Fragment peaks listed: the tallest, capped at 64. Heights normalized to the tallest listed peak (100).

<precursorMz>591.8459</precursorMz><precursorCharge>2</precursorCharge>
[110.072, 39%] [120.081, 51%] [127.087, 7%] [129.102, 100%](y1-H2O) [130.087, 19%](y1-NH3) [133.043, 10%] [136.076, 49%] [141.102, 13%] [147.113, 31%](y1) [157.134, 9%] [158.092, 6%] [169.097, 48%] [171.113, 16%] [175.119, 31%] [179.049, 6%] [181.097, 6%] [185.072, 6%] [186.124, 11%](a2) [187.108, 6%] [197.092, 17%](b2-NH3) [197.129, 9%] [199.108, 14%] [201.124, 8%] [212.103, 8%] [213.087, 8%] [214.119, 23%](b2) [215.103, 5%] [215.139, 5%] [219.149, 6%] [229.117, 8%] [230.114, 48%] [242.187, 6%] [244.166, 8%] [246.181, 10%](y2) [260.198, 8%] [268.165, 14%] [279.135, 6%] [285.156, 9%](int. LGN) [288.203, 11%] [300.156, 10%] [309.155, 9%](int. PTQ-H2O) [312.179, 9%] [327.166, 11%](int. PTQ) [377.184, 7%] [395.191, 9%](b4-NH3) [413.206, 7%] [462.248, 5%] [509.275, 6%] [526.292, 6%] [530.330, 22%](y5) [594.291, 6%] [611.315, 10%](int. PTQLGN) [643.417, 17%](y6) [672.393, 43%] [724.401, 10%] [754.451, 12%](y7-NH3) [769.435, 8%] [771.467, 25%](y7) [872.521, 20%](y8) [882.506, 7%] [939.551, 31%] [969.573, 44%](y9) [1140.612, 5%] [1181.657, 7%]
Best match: VNPTQLGNIVK (99%)
Modifications: none; Elemental formula: C52H91N15O16; Backbone bonds with an ion: 7 of 10; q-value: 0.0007; Measured neutral mass: 1181.677 Da; Order not shown by the fragments: V1-N2, G7-I9

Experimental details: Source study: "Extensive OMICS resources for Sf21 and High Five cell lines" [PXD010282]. Species listed for the study: Spodoptera frugiperda and Trichoplusia ni. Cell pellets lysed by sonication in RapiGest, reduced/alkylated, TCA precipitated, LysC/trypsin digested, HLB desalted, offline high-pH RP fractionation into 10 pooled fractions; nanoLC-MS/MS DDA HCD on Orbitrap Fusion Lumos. Experimental condition: strain: Sf21; material: cells; extract: tryptic peptides, high pH reversed-phase prefractionated; method: MaxQuant Andromeda peak list, HCD FTMS. Digestion of the proteins employed trypsin. Where isotope peaks gave a fragment's charge, it was converted to its singly charged m/z.